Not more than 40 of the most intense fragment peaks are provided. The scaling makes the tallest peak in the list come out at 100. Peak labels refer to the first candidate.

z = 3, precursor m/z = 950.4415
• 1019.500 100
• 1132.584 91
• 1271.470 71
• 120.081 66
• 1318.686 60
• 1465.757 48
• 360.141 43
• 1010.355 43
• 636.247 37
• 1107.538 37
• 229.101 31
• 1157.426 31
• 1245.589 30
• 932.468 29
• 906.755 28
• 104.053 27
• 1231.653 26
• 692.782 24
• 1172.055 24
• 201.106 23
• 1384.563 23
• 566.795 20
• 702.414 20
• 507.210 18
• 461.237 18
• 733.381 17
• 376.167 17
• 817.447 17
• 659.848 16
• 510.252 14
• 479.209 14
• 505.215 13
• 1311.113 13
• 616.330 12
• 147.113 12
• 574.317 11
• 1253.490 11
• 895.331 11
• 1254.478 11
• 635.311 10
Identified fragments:
104.053,Imm-M
120.081,Imm-F
147.113,y1
201.106,a2
229.101,b2
360.141,b3
461.237,y4
507.210,b4
510.252,y9++
566.795,y10++
574.317,y5
616.330,y11++
636.247,b5
659.848,y12++
702.414,y6
733.381,y13++
817.447,y7
895.331,b8
932.468,y8
1010.355,b9
1019.500,y9
1107.538,y20++
1132.584,y10
1157.426,b10
1172.055,y21++
1231.653,y11
1245.589,y22++
1271.470,b11
1311.113,y23++
1318.686,y12
1384.563,b12
1465.757,y13
Putative peptide: PMMFEGSDDFNIFSVISDDKLNAEK
Match probability: 0.40
Lower-ranked matches: MPMFEGSDDFNIFSVISDDKLNAEK - 0.35; anything else - 0.25
Neutral mass: 2848.303 Da

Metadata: Species listed for the study: Cellulophaga lytica and Pseudosulfitobacter pseudonitzschiae. Proteins were subjected to digestion with trypsin. The spectra come from Orbitrap Exploris 480, and fragmentation was by HCD.